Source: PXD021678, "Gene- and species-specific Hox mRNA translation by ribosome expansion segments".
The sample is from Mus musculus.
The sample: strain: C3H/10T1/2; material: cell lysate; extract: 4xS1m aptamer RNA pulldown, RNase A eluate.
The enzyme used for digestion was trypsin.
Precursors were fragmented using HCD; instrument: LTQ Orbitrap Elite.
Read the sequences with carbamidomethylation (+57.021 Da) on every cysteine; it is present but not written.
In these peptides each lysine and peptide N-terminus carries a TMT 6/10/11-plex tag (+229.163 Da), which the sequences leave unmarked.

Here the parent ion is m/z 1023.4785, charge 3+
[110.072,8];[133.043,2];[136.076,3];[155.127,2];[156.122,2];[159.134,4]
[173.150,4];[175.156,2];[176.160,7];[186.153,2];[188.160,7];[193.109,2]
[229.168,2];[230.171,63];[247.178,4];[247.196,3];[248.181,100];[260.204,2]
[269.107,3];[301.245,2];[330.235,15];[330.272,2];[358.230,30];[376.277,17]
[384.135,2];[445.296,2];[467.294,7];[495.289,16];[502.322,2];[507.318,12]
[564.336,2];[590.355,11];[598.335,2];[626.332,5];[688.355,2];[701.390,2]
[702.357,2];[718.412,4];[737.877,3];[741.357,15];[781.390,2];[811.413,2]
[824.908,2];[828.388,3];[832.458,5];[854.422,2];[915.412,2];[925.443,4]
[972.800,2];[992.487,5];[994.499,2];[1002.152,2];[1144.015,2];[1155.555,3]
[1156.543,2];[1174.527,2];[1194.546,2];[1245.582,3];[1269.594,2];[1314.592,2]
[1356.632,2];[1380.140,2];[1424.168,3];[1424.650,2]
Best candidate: QHMDSSTSAASSSNYCNQMMKSR selected as M+2 0.75
What each peak is: 230.171 (intact tag), 358.230 (b1), 495.289 (b2), 330.235 (a1), 741.357 (b4), 110.072 (immonium H), 467.294 (a2), 626.332 (b3), 136.076 (immonium Y), 828.388 (b5), 1245.582 (b10), 384.135 (internal-HMD), 1156.543 (b9-H2O), 1174.527 (b9), 598.335 (a3), 915.412 (b6), 1314.592 (b11-H2O), 133.043 (immonium C(cam))